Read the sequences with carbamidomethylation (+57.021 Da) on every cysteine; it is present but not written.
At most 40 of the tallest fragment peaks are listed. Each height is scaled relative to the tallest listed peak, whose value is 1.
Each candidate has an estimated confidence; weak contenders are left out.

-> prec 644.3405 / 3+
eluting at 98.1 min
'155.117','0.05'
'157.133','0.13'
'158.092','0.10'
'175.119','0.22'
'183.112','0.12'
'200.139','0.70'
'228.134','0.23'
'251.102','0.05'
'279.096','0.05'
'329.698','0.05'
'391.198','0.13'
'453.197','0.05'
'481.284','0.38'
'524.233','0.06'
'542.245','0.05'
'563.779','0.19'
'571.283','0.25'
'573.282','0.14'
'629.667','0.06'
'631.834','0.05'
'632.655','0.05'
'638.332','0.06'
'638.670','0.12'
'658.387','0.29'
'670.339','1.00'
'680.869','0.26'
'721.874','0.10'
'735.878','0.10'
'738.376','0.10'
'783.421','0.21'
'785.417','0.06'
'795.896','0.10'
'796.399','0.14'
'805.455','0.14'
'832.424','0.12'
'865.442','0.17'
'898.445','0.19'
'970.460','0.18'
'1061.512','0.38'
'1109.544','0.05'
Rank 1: ALRDDVANDRFPVVTSR
Confidence: high, 99%
Competing matches: none found
Precursor mass error: -1.2 ppm
Matched intensity: 43%
Organism: Pseudomonas aeruginosa
Measured neutral mass: 1930.000 Da
Fragment matches: {"157.133": "a2", "158.092": "y1-NH3", "175.119": "y1", "329.698": "y6^2", "481.284": "y8^2", "563.779": "b10^2", "571.283": "b5", "638.332": "precursor-H2O^3", "638.670": "precursor-NH3^3", "658.387": "y6", "680.869": "y12^2", "738.376": "y13^2", "795.896": "y14^2", "796.399": "y14^2 13C", "805.455": "y7", "865.442": "y15-NH3^2", "970.460": "b9", "1109.544": "b10-NH3"}

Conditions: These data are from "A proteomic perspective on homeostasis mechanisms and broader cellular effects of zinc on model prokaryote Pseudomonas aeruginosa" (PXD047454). Material from Pseudomonas aeruginosa PAO1 was analysed. Sample conditions: material: cells; medium: M9 minimal medium; time: 16 h (mid-log phase). Peptides were produced with trypsin as the protease. The mass spectrometer was Q Exactive.